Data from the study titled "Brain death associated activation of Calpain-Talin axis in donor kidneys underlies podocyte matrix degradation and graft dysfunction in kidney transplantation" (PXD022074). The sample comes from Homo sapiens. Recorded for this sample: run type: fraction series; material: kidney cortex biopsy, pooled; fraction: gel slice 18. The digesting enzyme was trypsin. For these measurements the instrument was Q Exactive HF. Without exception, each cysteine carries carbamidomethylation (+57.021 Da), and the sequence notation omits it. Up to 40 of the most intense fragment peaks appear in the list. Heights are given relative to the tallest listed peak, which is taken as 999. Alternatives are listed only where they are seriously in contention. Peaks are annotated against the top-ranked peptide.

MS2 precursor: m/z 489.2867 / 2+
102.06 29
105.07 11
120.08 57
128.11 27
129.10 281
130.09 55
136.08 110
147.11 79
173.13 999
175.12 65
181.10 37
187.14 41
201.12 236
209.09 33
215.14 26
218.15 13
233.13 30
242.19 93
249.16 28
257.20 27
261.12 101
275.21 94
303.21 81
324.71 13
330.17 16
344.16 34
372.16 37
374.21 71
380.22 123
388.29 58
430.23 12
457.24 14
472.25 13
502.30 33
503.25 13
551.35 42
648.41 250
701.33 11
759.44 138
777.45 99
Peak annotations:
ion	m/z
y(1) +K	147.11
y(2) +K	275.21
y(3) +L	388.29
y(4) +Y	551.35
y(5) +P	648.41
y(5)++	324.71
y(6) +E	777.45
b(2) +SI	201.12
b(3) +E	330.17
y(1)-H2O	129.10
y(1)-NH3	130.09
y(2)-H2O	257.20
y(6)-H2O	759.44
y(6)-H2O++	380.22
a(2)	173.13
internal-PY-CO	233.13
internal-LK	242.19
internal-PY	261.12
internal-PYL	374.21
internal-PYLK	502.30
internal-IEPY	503.25
immonium E	102.06
immonium Y	136.08
Best match: SIEPYLKK (secure)
Elemental formula: C46H76N10O13 | Monoisotopic mass: 976.5593 Da | Precursor error: -0.5 ppm | Matched intensity: 85% | Protein: Succinate dehydrogenase [ubiquinone] iron-sulfur subunit, mitochondrial (SDHB, P21912) | Precursor neutral mass: 976.559 Da